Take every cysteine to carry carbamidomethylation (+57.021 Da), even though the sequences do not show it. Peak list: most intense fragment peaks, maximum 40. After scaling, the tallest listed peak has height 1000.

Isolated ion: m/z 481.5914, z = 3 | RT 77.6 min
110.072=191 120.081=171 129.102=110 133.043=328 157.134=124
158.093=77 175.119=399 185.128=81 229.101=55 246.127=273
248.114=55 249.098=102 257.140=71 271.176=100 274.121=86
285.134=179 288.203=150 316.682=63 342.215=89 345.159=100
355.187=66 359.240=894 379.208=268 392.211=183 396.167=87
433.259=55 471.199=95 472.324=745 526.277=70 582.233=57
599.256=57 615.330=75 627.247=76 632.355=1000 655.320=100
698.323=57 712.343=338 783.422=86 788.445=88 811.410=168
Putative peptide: IQHFEGVCIAIR
Match confidence: very high, 99%
Modified residues: only the fixed ones; Elemental formula: C64H103N19O17S; Calculated mass: 1441.7500 Da; Precursor error: +1.6 ppm; Matched intensity: 86%; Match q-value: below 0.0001; Protein: Large ribosomal subunit protein bL19 (rplS, A0AAI8MKW1); Location: 42-53; Order not shown by the fragments: I1-H3
Identified fragments: imm H 110.072, imm F 120.081, imm C(cam) 133.043, IA-CO internal 157.134, y1-NH3 158.093, y1 175.119, IA internal 185.128, CI-CO internal 246.127, HF-CO internal 257.140, y2-NH3 271.176, CI internal 274.121, HF internal 285.134, y2 288.203, y5++ 316.682, y3-NH3 342.215, CIA internal 345.159, y3 359.240, b3 379.208, HFEG internal 471.199, y4 472.324, b4 526.277, y5-NH3 615.330, y5 632.355, b5 655.320, b6 712.343, y7 788.445, b7 811.410

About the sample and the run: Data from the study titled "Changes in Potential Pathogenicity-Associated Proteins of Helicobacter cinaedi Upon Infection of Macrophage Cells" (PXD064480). Organism of origin: Helicobacter cinaedi CCUG 18818 = ATCC BAA-847. Sample details: strain: ATCC BAA-847. Digestion enzyme: trypsin. Recorded on Q Exactive HF.